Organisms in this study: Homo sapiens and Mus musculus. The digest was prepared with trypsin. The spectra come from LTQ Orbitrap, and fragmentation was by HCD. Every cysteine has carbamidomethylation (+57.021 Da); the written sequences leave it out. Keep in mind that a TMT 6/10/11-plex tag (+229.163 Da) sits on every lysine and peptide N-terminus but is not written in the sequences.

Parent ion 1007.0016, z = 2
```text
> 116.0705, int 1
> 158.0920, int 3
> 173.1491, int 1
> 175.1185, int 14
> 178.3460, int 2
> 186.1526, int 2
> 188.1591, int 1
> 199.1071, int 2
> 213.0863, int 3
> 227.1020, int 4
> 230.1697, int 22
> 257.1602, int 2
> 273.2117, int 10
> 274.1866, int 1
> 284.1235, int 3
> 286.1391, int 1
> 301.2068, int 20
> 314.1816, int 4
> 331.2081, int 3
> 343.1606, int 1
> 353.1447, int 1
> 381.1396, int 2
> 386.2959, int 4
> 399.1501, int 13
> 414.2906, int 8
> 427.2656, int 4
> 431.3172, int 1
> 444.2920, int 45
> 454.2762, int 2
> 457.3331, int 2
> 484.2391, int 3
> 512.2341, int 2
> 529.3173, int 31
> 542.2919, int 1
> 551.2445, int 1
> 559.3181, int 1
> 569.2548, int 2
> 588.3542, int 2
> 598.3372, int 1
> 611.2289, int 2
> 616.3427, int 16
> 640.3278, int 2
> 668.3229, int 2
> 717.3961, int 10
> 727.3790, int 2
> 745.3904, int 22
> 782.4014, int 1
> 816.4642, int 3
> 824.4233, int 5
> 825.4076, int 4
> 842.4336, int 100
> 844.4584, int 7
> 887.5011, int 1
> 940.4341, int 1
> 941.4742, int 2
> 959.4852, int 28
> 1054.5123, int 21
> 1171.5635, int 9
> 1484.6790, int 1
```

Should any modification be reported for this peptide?
No, nothing to report.

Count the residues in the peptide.
Number of residues: 17.

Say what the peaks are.
ion	m/z
y1	175.1185
y2	274.1866
y3	331.2081
y4	444.2920
y5	559.3181
y8	842.4336
y10	1054.5123
y14	1484.6790
b1	301.2068
b2	414.2906
b3	529.3173
b4	616.3427
b5	745.3904
b6	844.4584
b7	959.4852
b9	1171.5635
y1-NH3	158.0920
y2-NH3	257.1602
y3-NH3	314.1816
y4-NH3	427.2656
y5-NH3	542.2919
y8-H2O	824.4233
y8-NH3	825.4076
y9-NH3	940.4341
b4-H2O	598.3372
b5-H2O	727.3790
b7-H2O	941.4742
a1	273.2117
a2	386.2959
a4	588.3542
a5	717.3961
a6	816.4642
int. PE-CO	199.1071
int. DP	213.0863
int. PE	227.1020
int. PEG	284.1235
int. GDL	286.1391
int. GDLG	343.1606
int. DPEG	399.1501
int. PEGDL	512.2341
int. PEGDLG	569.2548
int. PDPEGD	611.2289
whole tag	230.1697

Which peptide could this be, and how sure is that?
ALDSEVDPDPEGDLGVR (prob. 99%)